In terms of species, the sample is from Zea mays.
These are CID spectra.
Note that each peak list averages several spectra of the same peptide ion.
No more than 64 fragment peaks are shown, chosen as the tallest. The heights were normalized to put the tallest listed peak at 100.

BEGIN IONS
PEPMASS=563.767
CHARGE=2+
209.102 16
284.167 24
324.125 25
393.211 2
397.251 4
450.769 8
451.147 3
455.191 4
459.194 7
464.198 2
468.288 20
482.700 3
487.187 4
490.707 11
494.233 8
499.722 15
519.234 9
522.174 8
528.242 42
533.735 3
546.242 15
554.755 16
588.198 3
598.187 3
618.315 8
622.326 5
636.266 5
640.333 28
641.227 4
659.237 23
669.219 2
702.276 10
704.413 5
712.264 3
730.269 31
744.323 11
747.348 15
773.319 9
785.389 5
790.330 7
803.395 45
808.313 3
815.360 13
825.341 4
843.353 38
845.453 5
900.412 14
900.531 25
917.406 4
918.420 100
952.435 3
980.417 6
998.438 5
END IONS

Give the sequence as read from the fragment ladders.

Charge 2+ and m/z 563.767 put the neutral mass of the precursor at 1125.519 Da.

y ions read from the C-terminal end; the starting point is water plus a proton (19.018):
y2 284.167: +265.149 = a gap that could be H + K
y3 397.251: +113.084 = L/I
y4 468.288: +71.037 = A
y6 640.333: +172.045 = a gap that could be D + G
y7 803.395: +163.062 = Y
y8 918.420: +115.025 = D
From: last y ion; to: whole peptide (MH+); difference: 208.11 = a gap that could be A + H

Series: b; read from: N-terminus; start: a proton (1.007):
b2 209.102: +208.095 = a gap that could be A + H
b3 324.125: +115.023 = D
b4 487.187: +163.062 = Y
b6 659.237: +172.050 = a gap that could be D + G
b7 730.269: +71.032 = A
b8 843.353: +113.084 = L/I
b9 980.417: +137.064 = H
Gap from the last b ion to MH+ - H2O: 128.10 = K

Together the steps give {208.095}DY{172.050}ALHK, with each open stretch written as its mass. L stands for leucine or isoleucine, which have the same mass.

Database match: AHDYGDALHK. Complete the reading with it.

AH weighs 208.096, for the gap of 208.095.
GD weighs 172.048, for the gap of 172.050.
The peptide's calculated mass is 1125.520 Da.

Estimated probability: 99%
Explained peaks: 284.167 y2 +HK, 397.251 y3 +L, 468.288 y4 +A, 640.333 y6 +GD, 803.395 y7 +Y, 918.420 y8 +D, 528.242 y9^2+ +H, 209.102 b2 +AH, 324.125 b3 +D, 487.187 b4 +Y, 659.237 b6 +GD, 730.269 b7 +A, 843.353 b8 +L, 980.417 b9 +H, 490.707 b9^2+, 622.326 y6-18, 785.389 y7-18, 900.412 y8-18, 519.234 y9-18^2+, 641.227 b6-18, 712.264 b7-18, 825.341 b8-18, 459.194 a4, 702.276 a7, 815.360 a8, 554.755 prec-18^2+, 451.147 int. DYGD